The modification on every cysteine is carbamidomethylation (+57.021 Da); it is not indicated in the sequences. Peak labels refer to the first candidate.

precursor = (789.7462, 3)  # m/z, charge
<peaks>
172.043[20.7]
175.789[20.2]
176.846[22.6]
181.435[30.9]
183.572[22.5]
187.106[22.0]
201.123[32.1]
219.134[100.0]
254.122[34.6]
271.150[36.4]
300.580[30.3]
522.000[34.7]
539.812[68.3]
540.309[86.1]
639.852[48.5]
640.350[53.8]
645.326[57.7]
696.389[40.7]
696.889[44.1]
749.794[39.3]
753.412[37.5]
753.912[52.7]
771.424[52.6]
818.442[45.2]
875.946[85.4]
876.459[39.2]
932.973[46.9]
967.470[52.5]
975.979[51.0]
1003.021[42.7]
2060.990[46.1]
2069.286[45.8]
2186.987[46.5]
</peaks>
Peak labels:
219.134 y2
271.150 b2
539.812 b9++
639.852 b11++
696.389 b12++
753.412 b13++
975.979 b17++
201.123 y2-H2O
254.122 b2-NH3
967.470 b17-NH3++
540.309 b9++ isotope
640.350 b11++ isotope
696.889 b12++ isotope
753.912 b13++ isotope
Suggested sequence: NRPNRLIVDEAINEDNSVVSL
Estimated confidence: 0.90
Chemical formula: C99H167N31O36; Explained intensity: 50%; Cleavages seen: 7 of 20; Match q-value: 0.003; Organism: Mus musculus; Residues the ladder does not order: N1-R2, P3-D9, E10-A11, E14-S17, S20-L21

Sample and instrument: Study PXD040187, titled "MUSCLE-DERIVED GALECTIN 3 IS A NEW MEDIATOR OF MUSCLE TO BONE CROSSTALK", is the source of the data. Sample source (organism): Mus musculus. The digest was prepared with trypsin. The peptides were measured on Q Exactive.